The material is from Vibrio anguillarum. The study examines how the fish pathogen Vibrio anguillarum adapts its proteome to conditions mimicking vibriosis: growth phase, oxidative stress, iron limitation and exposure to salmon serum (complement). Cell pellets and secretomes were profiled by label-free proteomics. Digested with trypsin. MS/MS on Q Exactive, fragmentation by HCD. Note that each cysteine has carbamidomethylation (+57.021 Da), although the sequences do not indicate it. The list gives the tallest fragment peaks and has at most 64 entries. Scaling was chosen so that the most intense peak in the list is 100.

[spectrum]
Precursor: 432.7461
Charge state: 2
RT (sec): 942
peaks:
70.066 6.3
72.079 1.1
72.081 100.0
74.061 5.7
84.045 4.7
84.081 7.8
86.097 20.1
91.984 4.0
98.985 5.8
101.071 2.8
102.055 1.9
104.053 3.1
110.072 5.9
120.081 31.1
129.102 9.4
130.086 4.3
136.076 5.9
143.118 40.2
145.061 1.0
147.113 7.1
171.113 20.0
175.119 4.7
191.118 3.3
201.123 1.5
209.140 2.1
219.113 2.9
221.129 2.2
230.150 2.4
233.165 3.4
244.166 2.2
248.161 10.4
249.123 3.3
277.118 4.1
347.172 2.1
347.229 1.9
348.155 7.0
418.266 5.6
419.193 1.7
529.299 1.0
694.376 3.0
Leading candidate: VAFQ[Deamidated]AVTK
How sure: fairly confident
Modified residues: deamidation on Q4
Cleavages seen: 5 of 7
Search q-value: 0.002
Protein: Large ribosomal subunit protein bL20 (rplT, Q84BL4)
Protein positions: 34-41
Measured neutral mass: 863.478 Da
Order not fixed by the main ion series: V1-A2, F3-Q4
Peak labels: y1 = 147.11, y2 = 248.16, y3 = 347.23, y4 = 418.27, y6 = 694.38, b2 = 171.11, y1-H2O = 129.10, y1-NH3 = 130.09, y2-H2O = 230.15, y4-NH3++ = 201.12, y5-H2O = 529.30, a2 = 143.12, int AF-CO = 191.12, int AF = 219.11, int FQ[Deamidated]-CO = 249.12, int FQ[Deamidated] = 277.12, int AFQ[Deamidated] = 348.16, int AFQ[Deamidated]A = 419.19, immonium V = 72.08, immonium T = 74.06, immonium K-NH3 = 84.08, immonium F = 120.08